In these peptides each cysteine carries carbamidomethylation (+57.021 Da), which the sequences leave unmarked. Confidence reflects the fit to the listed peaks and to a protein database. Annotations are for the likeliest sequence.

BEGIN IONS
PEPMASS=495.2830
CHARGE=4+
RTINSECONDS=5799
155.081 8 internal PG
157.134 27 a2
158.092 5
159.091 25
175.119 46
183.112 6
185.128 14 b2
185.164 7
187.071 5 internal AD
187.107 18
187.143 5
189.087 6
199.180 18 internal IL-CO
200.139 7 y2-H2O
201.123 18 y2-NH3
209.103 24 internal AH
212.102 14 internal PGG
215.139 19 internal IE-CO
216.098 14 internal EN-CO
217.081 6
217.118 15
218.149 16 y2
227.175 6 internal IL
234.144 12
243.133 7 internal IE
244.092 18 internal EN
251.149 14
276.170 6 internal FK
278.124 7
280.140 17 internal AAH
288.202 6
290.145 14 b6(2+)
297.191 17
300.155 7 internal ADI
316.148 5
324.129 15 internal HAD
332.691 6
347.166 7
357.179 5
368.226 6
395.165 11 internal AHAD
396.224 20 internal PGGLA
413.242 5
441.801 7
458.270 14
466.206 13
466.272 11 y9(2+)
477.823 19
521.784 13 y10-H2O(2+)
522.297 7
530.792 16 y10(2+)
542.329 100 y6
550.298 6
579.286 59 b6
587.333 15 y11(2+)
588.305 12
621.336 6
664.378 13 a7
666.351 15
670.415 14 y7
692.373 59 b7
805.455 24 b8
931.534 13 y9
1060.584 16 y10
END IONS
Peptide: LAAHADILIENFKPGGLAK
Estimated probability: 99%
Modified residues: none
Calculated monoisotopic mass: 1977.1047 Da
Precursor error: -0.9 ppm
Bond coverage: 9 of 18
Protein: CAIB/BAIF family protein (SPO2886, Q5LPG2)
Observed mass: 1977.103 Da

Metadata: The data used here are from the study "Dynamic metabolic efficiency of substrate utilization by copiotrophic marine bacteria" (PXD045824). Species in the dataset: Alteromonas macleodii and Ruegeria pomeroyi DSS-3. Experimental condition: strain: DSS-3; material: cells; medium: acetate. Digestion was done with trypsin. Mass spectrometer: Orbitrap Fusion.